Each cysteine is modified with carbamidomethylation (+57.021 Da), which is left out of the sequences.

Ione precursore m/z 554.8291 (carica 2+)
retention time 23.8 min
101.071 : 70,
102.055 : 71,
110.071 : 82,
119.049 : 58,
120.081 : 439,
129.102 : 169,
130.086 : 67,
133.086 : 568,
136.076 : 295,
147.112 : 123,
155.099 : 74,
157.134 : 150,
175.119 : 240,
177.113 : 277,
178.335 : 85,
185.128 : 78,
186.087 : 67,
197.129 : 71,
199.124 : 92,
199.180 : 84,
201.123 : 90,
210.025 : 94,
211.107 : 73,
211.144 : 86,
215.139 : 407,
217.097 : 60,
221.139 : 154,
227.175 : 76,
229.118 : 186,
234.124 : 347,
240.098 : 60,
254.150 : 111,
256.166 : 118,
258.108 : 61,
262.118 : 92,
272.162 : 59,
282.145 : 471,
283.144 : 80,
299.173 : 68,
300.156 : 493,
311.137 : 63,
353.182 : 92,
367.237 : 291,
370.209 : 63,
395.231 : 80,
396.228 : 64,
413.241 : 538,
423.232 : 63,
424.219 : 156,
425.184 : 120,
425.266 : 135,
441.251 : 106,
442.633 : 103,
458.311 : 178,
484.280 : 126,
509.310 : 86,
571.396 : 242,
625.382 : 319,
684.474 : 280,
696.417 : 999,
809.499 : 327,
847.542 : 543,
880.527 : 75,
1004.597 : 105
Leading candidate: NFYLIGLIR
Conf.: almost certain
Modifications: none | Theoretical neutral mass: 1107.6441 Da | Bond coverage: 5 of 8 | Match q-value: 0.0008 | From protein: Deoxycytidylate deaminase-related protein (VC_0175, Q9KVH1) | Taxon: Vibrio cholerae | Residues the ladder does not order: N1-F2, G6-I8
Assignments: y1+ = 175.12; y4+ = 458.31; y5+ = 571.40; y6+ = 684.47; y7+ = 847.54; b2+ = 262.12; b3+ = 425.18; a2+ = 234.12; immonium F = 120.08; immonium Y = 136.08

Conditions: The analysed material came from Vibrio cholerae O1 biovar El Tor str. N16961. Experimental condition: strain: N16961; material: membrane fraction; fraction: gel band 10. The enzyme used for digestion was trypsin. Instrument | Orbitrap Fusion Lumos.